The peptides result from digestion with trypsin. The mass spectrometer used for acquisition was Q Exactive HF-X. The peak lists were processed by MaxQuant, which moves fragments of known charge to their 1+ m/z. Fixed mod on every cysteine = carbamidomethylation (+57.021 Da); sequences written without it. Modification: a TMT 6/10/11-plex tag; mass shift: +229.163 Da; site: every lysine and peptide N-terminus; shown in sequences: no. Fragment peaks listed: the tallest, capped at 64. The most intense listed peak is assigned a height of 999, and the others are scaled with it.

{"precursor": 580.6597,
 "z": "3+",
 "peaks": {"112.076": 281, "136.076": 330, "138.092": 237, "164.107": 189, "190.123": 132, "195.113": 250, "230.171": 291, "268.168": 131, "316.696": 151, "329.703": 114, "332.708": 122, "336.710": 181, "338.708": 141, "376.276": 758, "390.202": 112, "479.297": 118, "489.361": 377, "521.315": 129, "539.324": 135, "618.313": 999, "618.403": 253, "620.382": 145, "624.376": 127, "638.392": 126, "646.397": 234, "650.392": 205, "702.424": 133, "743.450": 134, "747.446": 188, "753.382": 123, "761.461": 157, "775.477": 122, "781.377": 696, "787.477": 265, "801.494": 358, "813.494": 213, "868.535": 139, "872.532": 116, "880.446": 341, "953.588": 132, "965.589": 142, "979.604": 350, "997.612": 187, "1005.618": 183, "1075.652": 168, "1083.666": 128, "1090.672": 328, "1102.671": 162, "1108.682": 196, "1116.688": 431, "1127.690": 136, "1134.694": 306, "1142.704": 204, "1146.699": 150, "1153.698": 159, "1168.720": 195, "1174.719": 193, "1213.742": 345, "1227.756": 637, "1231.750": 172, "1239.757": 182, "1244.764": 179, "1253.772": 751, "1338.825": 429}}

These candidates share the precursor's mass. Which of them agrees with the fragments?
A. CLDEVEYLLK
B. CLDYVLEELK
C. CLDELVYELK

Candidate B, CLDYVLEELK. Looking at matched b and y ions, we get 4 for A, 8 for B and 5 for C.

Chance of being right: 99%
Assigned peaks: 136.076 [imm. Y]; 230.171 [cleaved tag]; 376.276 [y1+]; 390.202 [b1+]; 489.361 [y2+]; 618.313 [b3+]; 618.403 [y3+]; 747.446 [y4+]; 753.382 [a4+]; 781.377 [b4+]; 880.446 [b5+]